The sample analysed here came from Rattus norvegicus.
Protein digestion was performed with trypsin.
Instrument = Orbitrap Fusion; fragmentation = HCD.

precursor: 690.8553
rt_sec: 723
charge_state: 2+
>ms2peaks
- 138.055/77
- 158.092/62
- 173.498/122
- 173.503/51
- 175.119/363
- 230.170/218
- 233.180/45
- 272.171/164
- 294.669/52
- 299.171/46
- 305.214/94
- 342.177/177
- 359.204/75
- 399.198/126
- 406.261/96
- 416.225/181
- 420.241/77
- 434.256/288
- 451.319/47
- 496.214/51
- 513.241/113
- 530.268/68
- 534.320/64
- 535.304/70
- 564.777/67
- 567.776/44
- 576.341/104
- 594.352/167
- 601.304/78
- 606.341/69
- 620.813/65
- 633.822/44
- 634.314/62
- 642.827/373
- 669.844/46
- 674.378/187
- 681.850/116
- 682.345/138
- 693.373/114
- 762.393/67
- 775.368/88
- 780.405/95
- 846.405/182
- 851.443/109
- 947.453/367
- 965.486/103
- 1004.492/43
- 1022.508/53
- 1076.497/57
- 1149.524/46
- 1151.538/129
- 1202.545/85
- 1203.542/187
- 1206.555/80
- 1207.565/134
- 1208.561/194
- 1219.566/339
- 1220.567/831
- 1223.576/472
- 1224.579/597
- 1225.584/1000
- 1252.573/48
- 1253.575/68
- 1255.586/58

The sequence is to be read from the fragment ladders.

The neutral mass calculated from the precursor m/z 690.8553 and charge 2+ is 1379.696 Da.

Series: y; read from: C-terminus; start: water plus a proton (19.018):
y1 175.119: +156.101 = R
y3 359.204: +184.085 = a gap that may be P + S (this step gives no order)
y4 416.225: +57.021 = G
y5 530.268: +114.043 = N
y6 601.304: +71.036 = A
y8 775.368: +174.064 = a mass that would fit S + S
y9 846.405: +71.037 = A
y10 947.453: +101.048 = T
Intact peptide (MH+) less the final y ion: 433.25 = E with the terminal +304.21

Reading the b ions from the N-terminus, with a proton (1.007) as the start:
b1 434.256: +433.249 = E with the terminal +304.21
b2 535.304: +101.048 = T
b3 606.341: +71.037 = A
b4 693.373: +87.032 = S
b5 780.405: +87.032 = S
b6 851.443: +71.038 = A
b7 965.486: +114.043 = N
b8 1022.508: +57.022 = G
How far from the last b ion to MH+ minus water? 340.18 = an unassigned stretch

Putting the steps together: [+304.2071]-ETASSANG[184.085]R. This is not a full sequence.

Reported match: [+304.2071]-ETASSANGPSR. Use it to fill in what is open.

- PS: calculated 184.085, observed 184.085
The whole peptide comes to 1379.697 Da, against 1379.696 measured.

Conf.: secure
Fragment assignments:
m/z 947.45: y10
m/z 175.12: y1
m/z 434.26: b1
m/z 846.41: y9
m/z 416.23: y4
m/z 342.18: y3-17
m/z 682.35: parent-17^2
m/z 399.20: y4-17
m/z 681.85: parent-18^2
m/z 693.37: b4
m/z 513.24: y5-17
m/z 851.44: b6
m/z 965.49: b7
m/z 406.26: a1
m/z 780.41: b5
m/z 305.21: tag ion
m/z 775.37: y8
m/z 601.30: y6
m/z 359.20: y3
m/z 535.30: b2
m/z 606.34: b3
m/z 530.27: y5
m/z 762.39: b5-18
m/z 158.09: y1-17
m/z 1022.51: b8
m/z 1004.49: b8-18